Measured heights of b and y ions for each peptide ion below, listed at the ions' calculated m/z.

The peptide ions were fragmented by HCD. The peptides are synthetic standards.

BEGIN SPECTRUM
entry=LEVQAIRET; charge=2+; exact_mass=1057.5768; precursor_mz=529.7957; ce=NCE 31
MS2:
{816.457, 100} (y7)
{243.134, 90} (b2)
{717.389, 85} (y6)
{589.330, 81} (y5)
{945.500, 25} (y8)
{518.293, 22} (y4)
{405.209, 17} (y3)
{342.202, 6} (b3)
{408.732, 5} (y7++)
{120.066, 3} (y1)
{470.261, 3} (b4)
{359.198, 2} (y6++)
{541.298, 2} (b5)
{810.483, 2} (b7)
END SPECTRUM

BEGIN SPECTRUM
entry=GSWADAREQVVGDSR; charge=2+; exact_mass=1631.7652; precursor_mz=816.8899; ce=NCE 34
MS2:
{262.151, 100} (y2)
{1371.629, 42} (b13)
{558.791, 41} (y10++)
{175.119, 11} (y1)
{889.437, 7} (y8)
{434.199, 4} (y4)
{533.268, 4} (y5)
{760.395, 4} (y7)
{1001.444, 4} (b9)
{1100.512, 4} (b10)
{1199.580, 4} (b11)
{331.140, 3} (b3)
{632.336, 3} (y6)
{616.305, 2} (y11++)
{744.342, 2} (b7)
{873.385, 2} (b8)
{1256.602, 2} (b12)
{377.178, 1} (y3)
{523.273, 1} (y9++)
END SPECTRUM

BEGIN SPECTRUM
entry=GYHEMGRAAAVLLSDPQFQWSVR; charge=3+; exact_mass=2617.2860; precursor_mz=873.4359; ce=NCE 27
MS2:
{1047.537, 100} (y8)
{572.272, 77} (b11++)
{628.814, 63} (b12++)
{524.272, 45} (y8++)
{1249.596, 45} (y10)
{522.738, 40} (b10++)
{685.356, 27} (b13++)
{786.385, 23} (b15++)
{1143.536, 23} (b11)
{822.426, 20} (y6)
{1162.564, 19} (y9)
{1256.620, 15} (b12)
{1362.680, 15} (y11)
{1571.763, 12} (b15)
{728.872, 11} (b14++)
{547.299, 9} (y4)
{361.219, 8} (y3)
{675.357, 8} (y5)
{1044.468, 8} (b10)
{175.119, 7} (y1)
{358.151, 7} (b3)
{823.438, 6} (y14++)
{487.194, 5} (b4)
{581.786, 5} (y9++)
{950.484, 5} (y7)
{1131.078, 5} (y20++)
{1369.704, 5} (b13)
{1475.764, 5} (y12)
{487.219, 4} (b9++)
{681.844, 4} (y11++)
{898.941, 4} (b17++)
{274.187, 3} (y2)
{972.475, 3} (b18++)
{1036.505, 3} (b19++)
{1066.557, 3} (y19++)
{1456.737, 3} (b14)
{973.431, 2} (b9)
END SPECTRUM

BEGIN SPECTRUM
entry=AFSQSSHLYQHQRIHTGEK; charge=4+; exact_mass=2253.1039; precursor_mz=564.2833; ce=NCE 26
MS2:
{679.340, 100} (y17+++)
{910.951, 47} (b15++)
{219.113, 24} (b2)
{755.400, 24} (y12++)
{698.858, 21} (y11++)
{867.445, 21} (y14++)
{147.113, 18} (y1)
{823.929, 18} (y13++)
{607.636, 16} (b15+++)
{549.622, 13} (y13+++)
{728.363, 13} (y18+++)
{434.225, 11} (y4)
{333.177, 8} (y3)
{571.283, 8} (y5)
{578.633, 8} (y14+++)
{617.326, 8} (y10++)
{650.329, 8} (y16+++)
{276.155, 3} (y2)
{484.767, 3} (y8++)
END SPECTRUM